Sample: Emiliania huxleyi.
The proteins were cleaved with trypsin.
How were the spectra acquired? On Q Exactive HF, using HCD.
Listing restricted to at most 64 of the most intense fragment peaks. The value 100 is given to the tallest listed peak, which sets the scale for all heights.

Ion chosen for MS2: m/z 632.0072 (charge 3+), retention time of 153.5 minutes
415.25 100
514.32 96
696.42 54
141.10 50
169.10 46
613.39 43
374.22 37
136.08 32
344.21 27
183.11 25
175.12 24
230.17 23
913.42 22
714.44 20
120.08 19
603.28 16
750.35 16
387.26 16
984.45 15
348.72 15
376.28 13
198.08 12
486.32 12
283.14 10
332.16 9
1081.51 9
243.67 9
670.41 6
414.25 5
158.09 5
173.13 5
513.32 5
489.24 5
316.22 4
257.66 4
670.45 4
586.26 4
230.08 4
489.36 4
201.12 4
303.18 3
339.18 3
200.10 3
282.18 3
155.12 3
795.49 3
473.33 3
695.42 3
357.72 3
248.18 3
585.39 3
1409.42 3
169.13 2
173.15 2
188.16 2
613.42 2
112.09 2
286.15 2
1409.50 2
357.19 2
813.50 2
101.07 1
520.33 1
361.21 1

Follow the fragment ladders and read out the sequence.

With m/z 632.0072 and charge 3+, the precursor has a neutral mass of 1893.000 Da.

We read the y series from the C-terminus, starting from water plus a proton (19.018):
y1 175.12: +156.10 = R
y2 303.18: +128.06 = Q
y3 374.22: +71.04 = A
y4 489.24: +115.02 = D
y5 603.28: +114.04 = N
y6 750.35: +147.07 = F
y7 913.42: +163.07 = Y
y8 984.45: +71.03 = A
y9 1081.51: +97.06 = P
From the final y ion to the full peptide (MH+): 812.50 = an unread stretch

b series, read from the N-terminus, beginning at a proton (1.007):
b1 344.21: +343.20 = N with the terminal +229.16
b2 415.25: +71.04 = A
b3 514.32: +99.07 = V
b4 613.39: +99.07 = V
b5 714.44: +101.05 = T
b6 813.50: +99.06 = V

This spectrum was matched to [+229.1629]-NAVVTVPAYFNDAQR, which has a computed mass of 1892.995 Da.

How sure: confident
Identified fragments: {"b(2)": 415.25, "b(3)": 514.32, "b(5)-H2O": 696.42, "int(PA-CO)": 141.10, "int(PA)": 169.10, "b(4)": 613.39, "y(3)": 374.22, "Imm-Y": 136.08, "b(1)": 344.21, "int(VT-H2O)": 183.11, "y(1)": 175.12, "tag ion": 230.17, "y(7)": 913.42, "b(5)": 714.44, "Imm-F": 120.08, "y(5)": 603.28, "y(6)": 750.35, "a(2)": 387.26, "y(8)": 984.45, "a(3)": 486.32, "int(PAY)": 332.16, "y(9)": 1081.51, "y(1)-NH3": 158.09, "int(VT-CO)": 173.13, "y(4)": 489.24, "a(1)": 316.22, "y(5)-NH3": 586.26, "int(ND)": 230.08, "int(VT)": 201.12, "y(2)": 303.18, "int(AQ)": 200.10, "b(6)-H2O": 795.49, "a(4)": 585.39, "Imm-R-NH3": 112.09, "y(2)-NH3": 286.15, "y(3)-NH3": 357.19, "b(6)": 813.50, "Imm-Q": 101.07}